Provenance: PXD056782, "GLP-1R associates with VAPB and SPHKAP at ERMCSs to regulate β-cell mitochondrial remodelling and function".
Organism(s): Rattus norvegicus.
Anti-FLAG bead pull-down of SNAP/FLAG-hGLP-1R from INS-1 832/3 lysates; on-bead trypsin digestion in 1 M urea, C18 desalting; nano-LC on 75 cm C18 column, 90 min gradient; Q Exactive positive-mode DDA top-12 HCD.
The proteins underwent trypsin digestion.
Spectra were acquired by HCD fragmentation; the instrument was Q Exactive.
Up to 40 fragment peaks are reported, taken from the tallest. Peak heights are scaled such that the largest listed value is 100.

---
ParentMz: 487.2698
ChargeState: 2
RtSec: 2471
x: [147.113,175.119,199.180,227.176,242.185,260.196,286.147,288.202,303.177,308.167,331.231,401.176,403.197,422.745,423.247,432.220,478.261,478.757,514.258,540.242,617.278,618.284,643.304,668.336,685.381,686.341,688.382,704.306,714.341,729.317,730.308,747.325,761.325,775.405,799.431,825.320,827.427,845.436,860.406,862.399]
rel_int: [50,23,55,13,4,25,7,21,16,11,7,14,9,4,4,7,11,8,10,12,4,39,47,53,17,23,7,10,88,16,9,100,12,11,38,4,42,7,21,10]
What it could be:
  ERDIEALK (prob. 99%)
Precursor error: +1.1 ppm; Bond coverage: 7 of 7; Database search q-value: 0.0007; Protein match: Cytoskeleton-associated protein 4 (Ckap4, D3ZH41); Location: 284-291; Species: Rattus norvegicus; Measured neutral mass: 972.525 Da; Order not shown by the fragments: none
Fragment annotation: 147.113 y1, 242.185 y2-H2O, 260.196 y2, 286.147 b2, 331.231 y3, 401.176 b3, 422.745 y7^2, 423.247 y7^2 M+1, 478.261 prec-H2O^2, 478.757 prec-NH3^2, 514.258 b4, 643.304 b5, 686.341 a6, 688.382 y6, 714.341 b6, 799.431 a7, 827.427 b7